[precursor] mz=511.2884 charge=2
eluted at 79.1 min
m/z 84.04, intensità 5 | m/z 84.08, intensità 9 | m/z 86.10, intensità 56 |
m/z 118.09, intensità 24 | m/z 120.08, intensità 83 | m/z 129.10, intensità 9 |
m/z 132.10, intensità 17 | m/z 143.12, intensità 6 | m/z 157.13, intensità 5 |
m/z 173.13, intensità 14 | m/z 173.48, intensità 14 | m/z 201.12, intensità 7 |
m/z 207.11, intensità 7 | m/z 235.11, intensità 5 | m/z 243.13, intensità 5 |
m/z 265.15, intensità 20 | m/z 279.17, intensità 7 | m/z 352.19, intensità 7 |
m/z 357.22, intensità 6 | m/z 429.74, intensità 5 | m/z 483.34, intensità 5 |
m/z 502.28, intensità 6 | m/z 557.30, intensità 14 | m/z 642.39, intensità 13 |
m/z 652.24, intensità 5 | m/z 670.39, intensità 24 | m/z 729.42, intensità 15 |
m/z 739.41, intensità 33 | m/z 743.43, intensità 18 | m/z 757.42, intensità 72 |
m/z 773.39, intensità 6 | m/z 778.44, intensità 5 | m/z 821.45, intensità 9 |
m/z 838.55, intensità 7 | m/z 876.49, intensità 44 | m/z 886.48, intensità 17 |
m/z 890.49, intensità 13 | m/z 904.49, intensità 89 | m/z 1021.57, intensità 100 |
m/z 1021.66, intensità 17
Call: SLREALSFV
Estimated confidence: very high
PTMs: none; Monoisotopic mass: 1020.5604 Da; Precursor error: +1.8 ppm; Intensity explained: 82%; Bond coverage: 6 of 8; Protein: Tyrosine-protein kinase JAK2 (JAK2, O60674); Position in protein: 358-366; Taxon: Homo sapiens; Observed mass: 1020.562 Da
Peak labels:
m/z 84.04: imm E-H2O
m/z 86.10: imm L/I
m/z 118.09: y1
m/z 120.08: imm F
m/z 173.13: a2
m/z 201.12: b2
m/z 207.11: int SF-CO
m/z 235.11: int SF
m/z 265.15: y2
m/z 352.19: y3
m/z 357.22: b3
m/z 502.28: precursor-H2O++
m/z 557.30: b5
m/z 642.39: a6
m/z 670.39: b6
m/z 729.42: a7
m/z 739.41: b7-H2O
m/z 757.42: b7
m/z 821.45: y7
m/z 876.49: a8
m/z 886.48: b8-H2O
m/z 904.49: b8
m/z 1021.57: precursor

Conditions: The sample was obtained from Homo sapiens. Experimental condition: run type: fraction series; strain: SK-N-MC expressing HLA-A*02:01; material: cells; health: Ewing sarcoma; treatment: untreated; extract: HLA class I peptides (bb7.2 immunoprecipitation); fraction: 10. Undigested sample; no protease applied. MS/MS acquired on Orbitrap Fusion.